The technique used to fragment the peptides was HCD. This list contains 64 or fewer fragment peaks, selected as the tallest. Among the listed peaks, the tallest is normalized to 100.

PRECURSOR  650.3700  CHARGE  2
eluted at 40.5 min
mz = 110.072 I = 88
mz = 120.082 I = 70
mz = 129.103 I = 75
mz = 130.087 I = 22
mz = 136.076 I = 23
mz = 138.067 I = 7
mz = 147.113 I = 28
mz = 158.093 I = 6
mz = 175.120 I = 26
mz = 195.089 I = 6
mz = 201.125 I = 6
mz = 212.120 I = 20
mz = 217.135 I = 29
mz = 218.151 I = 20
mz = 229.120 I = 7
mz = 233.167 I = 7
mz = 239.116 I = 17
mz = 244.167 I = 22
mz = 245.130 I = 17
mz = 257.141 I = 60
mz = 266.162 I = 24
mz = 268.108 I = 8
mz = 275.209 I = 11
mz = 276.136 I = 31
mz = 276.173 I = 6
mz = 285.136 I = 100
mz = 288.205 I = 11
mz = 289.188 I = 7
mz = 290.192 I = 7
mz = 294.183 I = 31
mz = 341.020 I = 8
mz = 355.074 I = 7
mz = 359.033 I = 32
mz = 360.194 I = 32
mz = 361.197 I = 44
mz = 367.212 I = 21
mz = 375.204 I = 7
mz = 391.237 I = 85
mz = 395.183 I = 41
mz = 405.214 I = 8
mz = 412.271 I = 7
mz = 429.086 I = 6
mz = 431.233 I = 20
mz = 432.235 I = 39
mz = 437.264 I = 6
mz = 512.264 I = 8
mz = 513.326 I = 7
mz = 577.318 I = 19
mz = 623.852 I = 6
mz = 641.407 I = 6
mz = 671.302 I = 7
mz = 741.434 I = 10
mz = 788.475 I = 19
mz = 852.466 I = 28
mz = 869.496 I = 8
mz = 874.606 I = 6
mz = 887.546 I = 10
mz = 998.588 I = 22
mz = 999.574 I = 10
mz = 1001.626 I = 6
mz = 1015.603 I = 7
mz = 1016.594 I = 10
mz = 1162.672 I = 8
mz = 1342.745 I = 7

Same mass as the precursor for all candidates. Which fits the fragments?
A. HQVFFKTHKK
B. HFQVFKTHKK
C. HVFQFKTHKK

Choose B, HFQVFKTHKK.

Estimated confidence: 99%
Explained peaks: 285.136 -> b2+; 110.072 -> immonium H; 129.103 -> y1-H2O+; 120.082 -> immonium F; 257.141 -> a2+; 395.183 -> b3-H2O+; 147.113 -> y1+; 130.087 -> y1-NH3+; 998.588 -> y8-NH3+; 367.212 -> int. KTH; 577.318 -> b9++; 788.475 -> y6+; 275.209 -> y2+; 887.546 -> y7+; 512.264 -> b4+; 1162.672 -> y9+; 375.204 -> int. FQV; 1015.603 -> y8+; 412.271 -> y3+; 641.407 -> y5+